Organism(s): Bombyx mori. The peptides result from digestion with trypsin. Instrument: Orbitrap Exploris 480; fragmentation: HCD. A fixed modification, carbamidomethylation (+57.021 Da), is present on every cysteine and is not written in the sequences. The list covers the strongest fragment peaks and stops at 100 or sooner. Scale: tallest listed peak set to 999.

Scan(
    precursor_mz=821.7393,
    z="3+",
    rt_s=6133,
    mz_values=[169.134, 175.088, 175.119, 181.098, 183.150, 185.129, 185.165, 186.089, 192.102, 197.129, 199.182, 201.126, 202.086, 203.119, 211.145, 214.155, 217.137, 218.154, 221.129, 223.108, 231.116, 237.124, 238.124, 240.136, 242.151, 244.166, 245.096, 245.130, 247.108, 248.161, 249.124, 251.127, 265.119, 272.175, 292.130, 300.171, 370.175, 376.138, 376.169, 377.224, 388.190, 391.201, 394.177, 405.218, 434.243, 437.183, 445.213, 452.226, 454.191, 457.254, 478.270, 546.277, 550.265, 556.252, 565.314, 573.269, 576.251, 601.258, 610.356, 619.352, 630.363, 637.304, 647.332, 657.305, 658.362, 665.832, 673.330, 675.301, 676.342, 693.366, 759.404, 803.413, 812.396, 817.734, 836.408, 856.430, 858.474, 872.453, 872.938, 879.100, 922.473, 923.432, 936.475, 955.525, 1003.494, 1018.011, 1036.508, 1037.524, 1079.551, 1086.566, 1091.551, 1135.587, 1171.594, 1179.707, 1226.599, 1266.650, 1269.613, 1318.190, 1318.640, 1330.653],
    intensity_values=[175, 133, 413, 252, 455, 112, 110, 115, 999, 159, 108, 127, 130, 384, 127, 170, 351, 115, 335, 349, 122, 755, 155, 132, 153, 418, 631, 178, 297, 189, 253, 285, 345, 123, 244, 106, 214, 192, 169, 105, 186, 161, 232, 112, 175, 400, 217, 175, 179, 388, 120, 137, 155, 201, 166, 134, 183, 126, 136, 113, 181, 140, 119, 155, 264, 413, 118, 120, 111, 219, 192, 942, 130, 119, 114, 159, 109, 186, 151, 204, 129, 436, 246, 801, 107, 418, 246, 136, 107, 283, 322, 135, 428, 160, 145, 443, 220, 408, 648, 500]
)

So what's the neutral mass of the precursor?
2462.196 Da = 3 × (m/z − 1.00728).

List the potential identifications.
SYWLSTGQPIPM(+15.99)MPVEGQNIAK
Est. probability: 0.90
Also possible: SYWLSTGQPIPMM(+15.99)PVEGQNIAK (0.05)

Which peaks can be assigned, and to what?
218.154 y2, 630.363 y6, 759.404 y7, 858.474 y8, 955.525 y9, 478.270 y9^2+, 1086.566 y10, 1330.653 y12, 665.832 y12^2+, 437.183 b3, 550.265 b4, 637.304 b5, 923.432 b8, 201.126 y2-NH3, 223.108 a2

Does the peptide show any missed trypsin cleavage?
None were missed.